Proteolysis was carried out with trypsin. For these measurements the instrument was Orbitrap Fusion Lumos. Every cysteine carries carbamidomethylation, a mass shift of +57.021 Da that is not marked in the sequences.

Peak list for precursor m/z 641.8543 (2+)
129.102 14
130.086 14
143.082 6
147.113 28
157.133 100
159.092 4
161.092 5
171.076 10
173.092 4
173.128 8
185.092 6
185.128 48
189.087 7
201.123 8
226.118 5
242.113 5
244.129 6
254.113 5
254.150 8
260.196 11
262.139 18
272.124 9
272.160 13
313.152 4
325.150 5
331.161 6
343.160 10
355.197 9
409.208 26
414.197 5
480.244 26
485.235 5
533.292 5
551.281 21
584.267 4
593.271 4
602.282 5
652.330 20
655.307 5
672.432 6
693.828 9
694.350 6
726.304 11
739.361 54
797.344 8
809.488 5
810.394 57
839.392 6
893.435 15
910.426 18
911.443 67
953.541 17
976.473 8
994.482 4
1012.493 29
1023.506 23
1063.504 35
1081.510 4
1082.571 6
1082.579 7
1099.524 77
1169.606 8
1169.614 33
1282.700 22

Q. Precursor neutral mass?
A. (m/z − 1.00728) × 2 = 1281.694 Da.

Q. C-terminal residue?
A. The residue is lysine (K).

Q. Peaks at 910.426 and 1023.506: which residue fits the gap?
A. The spacing of 113.080 matches leucine or isoleucine (L/I), whose residue mass is 113.084.

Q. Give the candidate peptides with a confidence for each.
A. ISEGSHDIALIK
Est. probability: 99%

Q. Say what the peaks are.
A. {"y1": 147.11, "y2": 260.20, "y6": 672.43, "y7": 809.49, "y9": 953.54, "y10": 1082.58, "y11": 1169.61, "b2": 201.12, "b7": 726.30, "b8": 839.39, "b9": 910.43, "b10": 1023.51, "y1-18": 129.10, "y1-17": 130.09, "b6-18": 593.27, "a2": 173.13, "prec": 1282.70}

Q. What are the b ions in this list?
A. b2, b7, b8, b9 and b10.

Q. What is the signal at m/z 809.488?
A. m/z 809.488 corresponds to y7, i.e. the last 7 residues (HDIALIK), charge 1+.